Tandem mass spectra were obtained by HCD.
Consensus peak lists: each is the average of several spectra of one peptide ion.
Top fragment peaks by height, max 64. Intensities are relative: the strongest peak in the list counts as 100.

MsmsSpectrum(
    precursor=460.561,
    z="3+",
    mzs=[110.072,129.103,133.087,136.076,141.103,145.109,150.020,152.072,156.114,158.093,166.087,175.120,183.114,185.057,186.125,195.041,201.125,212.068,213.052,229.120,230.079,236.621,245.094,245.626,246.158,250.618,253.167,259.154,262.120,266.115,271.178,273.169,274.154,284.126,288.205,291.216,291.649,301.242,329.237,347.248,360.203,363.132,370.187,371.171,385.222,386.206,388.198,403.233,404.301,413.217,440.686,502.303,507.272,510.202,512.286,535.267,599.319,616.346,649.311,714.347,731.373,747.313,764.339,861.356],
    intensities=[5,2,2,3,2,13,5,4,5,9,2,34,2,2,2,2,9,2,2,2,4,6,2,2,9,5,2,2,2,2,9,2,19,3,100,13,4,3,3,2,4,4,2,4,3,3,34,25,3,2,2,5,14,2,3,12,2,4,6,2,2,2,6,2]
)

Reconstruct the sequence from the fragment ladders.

The precursor, m/z 460.561 with charge state 3+, has neutral mass 1378.661 Da.

Start at 19.018 (water plus a proton) and follow the y series from the C-terminus:
y1 175.120: +156.102 = R
y2 288.205: +113.085 = L/I
y3 403.233: +115.028 = D
y4 502.303: +99.070 = V
y5 616.346: +114.043 = N
y6 731.373: +115.027 = D
Gap between the last y ion and the whole peptide (MH+): 648.30 = a gap, not read here

b-ion series, N-terminus onward, starting at 1.007 (a proton):
b1 274.154: +273.147 = E with the terminal +144.10
b2 388.198: +114.044 = N
b3 535.267: +147.069 = F
b4 649.311: +114.044 = N
b5 764.339: +115.028 = D

The peptide assignment is [iTRAQ4plex]-ENFNDNVDLR, for which the calculated mass is 1378.660 Da. Note that the steps do not separate L from I.

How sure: 0.99
Fragment ions:
- 145.109: intact tag
- 158.093: y_1-17
- 175.120: y_1
- 201.125: internal DL-28
- 229.120: internal DL
- 230.079: internal ND
- 246.158: a_1
- 262.120: internal NF
- 271.178: y_2-17
- 274.154: b_1
- 288.205: y_2
- 360.203: a_2
- 370.187: b_2-18
- 371.171: b_2-17
- 385.222: y_3-18
- 386.206: y_3-17
- 388.198: b_2
- 403.233: y_3
- 502.303: y_4
- 507.272: a_3
- 535.267: b_3
- 599.319: y_5-17
- 616.346: y_5
- 649.311: b_4
- 714.347: y_6-17
- 731.373: y_6
- 747.313: b_5-17
- 764.339: b_5
- 861.356: b_6-17